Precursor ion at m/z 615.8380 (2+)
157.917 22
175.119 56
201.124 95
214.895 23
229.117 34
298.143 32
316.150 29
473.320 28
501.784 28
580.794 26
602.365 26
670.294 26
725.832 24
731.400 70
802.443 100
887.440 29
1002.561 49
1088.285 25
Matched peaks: y1 +R at 175.12, y4 +GLK at 473.32, y5 +E at 602.37, y6 +E at 731.40, y7 +A at 802.44, y9 +SL at 1002.56, y9 2+ at 501.78, b2 +DL at 229.12, b3 +S at 316.15, b3-H2O at 298.14, a2 at 201.12
Sequence: DLSLAEEGLKR
Certainty: 99%
Mods: none; Precursor error: -0.1 ppm; Matched intensity: 76%; Backbone bonds with an ion: 7 of 10; From protein: Adenosylhomocysteinase (ahcY, O67240); Organism: Aquifex aeolicus; Measured neutral mass: 1229.661 Da

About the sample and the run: Sample origin: Aquifex aeolicus. Conditions of this sample: strain: VF5; material: cells; medium: SME mineral medium with H2/CO2 and thiosulfate; time: late exponential phase; extract: soluble fraction. Digested with trypsin. Instrument used: Q Exactive. Fragmentation used: HCD.